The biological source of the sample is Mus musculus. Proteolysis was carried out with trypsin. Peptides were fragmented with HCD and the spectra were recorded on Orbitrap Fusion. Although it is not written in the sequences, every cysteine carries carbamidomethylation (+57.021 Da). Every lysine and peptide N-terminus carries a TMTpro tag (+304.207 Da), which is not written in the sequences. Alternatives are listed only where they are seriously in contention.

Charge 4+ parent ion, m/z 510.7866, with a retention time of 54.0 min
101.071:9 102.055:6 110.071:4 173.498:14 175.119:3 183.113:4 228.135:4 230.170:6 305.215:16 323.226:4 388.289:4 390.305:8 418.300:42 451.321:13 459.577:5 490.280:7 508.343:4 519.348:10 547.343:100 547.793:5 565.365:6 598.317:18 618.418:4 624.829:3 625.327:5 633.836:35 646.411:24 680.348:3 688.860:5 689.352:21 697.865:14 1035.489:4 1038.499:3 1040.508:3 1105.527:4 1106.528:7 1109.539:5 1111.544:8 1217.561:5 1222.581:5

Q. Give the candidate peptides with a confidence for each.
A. LEVQATDREENK
Chance of being right: 99%
Other possibilities: none in contention

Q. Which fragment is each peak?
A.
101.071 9 Q immonium
102.055 6 E immonium
110.071 4 n/a
173.498 14 n/a
175.119 3 n/a
183.113 4 n/a
228.135 4 internal VQ
230.170 6 n/a
305.215 16 intact tag
323.226 4 n/a
388.289 4 n/a
390.305 8 a(1)+
418.300 42 b(1)+
451.321 13 y(1)+
459.577 5 n/a
490.280 7 y(5)++
508.343 4 n/a
519.348 10 a(2)+
547.343 100 b(2)+
547.793 5 y(6)++
565.365 6 y(2)+
598.317 18 y(7)++
618.418 4 a(3)+
624.829 3 y(8)-H2O++
625.327 5 y(8)-NH3++
633.836 35 y(8)++
646.411 24 b(3)+
680.348 3 n/a
688.860 5 y(9)-H2O++
689.352 21 y(9)-NH3++
697.865 14 y(9)++
1035.489 4 n/a
1038.499 3 n/a
1040.508 3 n/a
1105.527 4 n/a
1106.528 7 n/a
1109.539 5 n/a
1111.544 8 n/a
1217.561 5 n/a
1222.581 5 n/a

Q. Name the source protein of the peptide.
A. DNA topoisomerase 1 (Top1, Q04750), residues 703 to 714; number of other genes with the same peptide: 1.

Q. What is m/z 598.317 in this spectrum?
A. mz=598.317; ion=y(7)++; description=the last 7 residues (TDREENK), charge 2+